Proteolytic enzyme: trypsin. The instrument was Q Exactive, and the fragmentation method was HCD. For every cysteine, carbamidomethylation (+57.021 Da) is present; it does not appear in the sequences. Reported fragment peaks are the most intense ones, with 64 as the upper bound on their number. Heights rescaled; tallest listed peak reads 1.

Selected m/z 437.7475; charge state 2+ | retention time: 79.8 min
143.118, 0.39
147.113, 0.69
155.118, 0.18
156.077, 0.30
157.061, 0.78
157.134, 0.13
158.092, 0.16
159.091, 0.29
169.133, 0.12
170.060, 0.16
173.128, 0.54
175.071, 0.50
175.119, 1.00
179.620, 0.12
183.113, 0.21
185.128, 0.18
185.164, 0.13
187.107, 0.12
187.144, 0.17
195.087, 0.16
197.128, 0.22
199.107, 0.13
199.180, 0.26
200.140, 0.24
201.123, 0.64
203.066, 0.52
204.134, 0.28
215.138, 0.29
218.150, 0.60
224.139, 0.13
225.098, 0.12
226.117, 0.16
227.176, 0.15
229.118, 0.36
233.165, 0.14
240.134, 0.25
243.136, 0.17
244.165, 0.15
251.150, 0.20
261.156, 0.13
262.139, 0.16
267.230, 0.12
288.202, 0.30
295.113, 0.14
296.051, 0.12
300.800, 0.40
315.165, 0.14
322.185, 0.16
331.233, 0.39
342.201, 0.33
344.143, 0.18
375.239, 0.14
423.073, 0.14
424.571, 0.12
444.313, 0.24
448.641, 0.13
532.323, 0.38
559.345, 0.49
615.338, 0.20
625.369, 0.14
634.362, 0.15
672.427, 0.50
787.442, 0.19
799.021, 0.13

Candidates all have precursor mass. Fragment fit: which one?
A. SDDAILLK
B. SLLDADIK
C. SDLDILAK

SDLDILAK, option C. Count of matched b and y ions: 4 for A, 3 for B and 7 for C.

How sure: confident, 99%
Fragment annotation: 147.113 (y1), 218.150 (y2), 331.233 (y3), 444.313 (y4), 559.345 (y5), 672.427 (y6), 203.066 (b2), 200.140 (y2-18), 201.123 (y2-17), 175.071 (a2), 342.201 (internal LDI), 344.143 (internal DLD)